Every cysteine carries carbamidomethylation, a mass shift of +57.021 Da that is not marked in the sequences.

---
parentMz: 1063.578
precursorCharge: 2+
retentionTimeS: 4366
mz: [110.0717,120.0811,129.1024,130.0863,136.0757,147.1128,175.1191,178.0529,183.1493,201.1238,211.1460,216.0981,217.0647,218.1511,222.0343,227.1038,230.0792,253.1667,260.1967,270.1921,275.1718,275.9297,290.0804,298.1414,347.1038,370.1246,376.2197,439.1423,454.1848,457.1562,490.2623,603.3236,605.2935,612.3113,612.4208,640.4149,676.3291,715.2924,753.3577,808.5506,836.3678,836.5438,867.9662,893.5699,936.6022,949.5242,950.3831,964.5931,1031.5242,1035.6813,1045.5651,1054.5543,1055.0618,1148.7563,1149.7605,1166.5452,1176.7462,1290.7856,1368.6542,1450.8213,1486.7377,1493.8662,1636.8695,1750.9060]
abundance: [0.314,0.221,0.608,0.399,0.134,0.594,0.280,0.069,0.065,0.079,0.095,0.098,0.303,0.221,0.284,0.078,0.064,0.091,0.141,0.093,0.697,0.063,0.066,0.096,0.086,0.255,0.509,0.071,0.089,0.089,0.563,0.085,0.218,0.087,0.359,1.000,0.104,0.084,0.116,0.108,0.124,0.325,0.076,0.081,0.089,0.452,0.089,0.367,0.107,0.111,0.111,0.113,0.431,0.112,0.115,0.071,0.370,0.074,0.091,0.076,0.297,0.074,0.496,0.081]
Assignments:
640.4149,b6
275.1718,y3
129.1024,y1-H2O
147.1128,y1
490.2623,y5
376.2197,y4
1636.8695,b16
1055.0618,precursor-NH3++
130.0863,y1-NH3
1176.7462,b12
964.5931,b10
612.4208,a6
836.5438,b8
1486.7377,y15
218.1511,y2
605.2935,y6
836.3678,y8
1149.7605,a12 isotope
1054.5543,precursor-H2O++
1148.7563,a12
676.3291,y7
216.0981,int. NT
211.1460,int. LP
270.1921,b2
253.1667,b2-NH3
936.6022,a10
950.3831,y9
347.1038,int. CAD
893.5699,b9
1750.9060,b17
201.1238,y2-NH3
1450.8213,b14
1290.7856,b13
183.1493,int. LP-CO
230.0792,int. DN
Proposed peptides:
* RISLGLPVGAVINCADNTGAK: 99%
Formula: C90H156N28O29S; Theoretical neutral mass: 2125.1314 Da; Backbone bonds with an ion: 14 of 20

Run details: Sampled organism(s): Homo sapiens. Sample conditions: material: colon tissue; method: LC-MS/MS, Q Exactive HF. These are HCD spectra.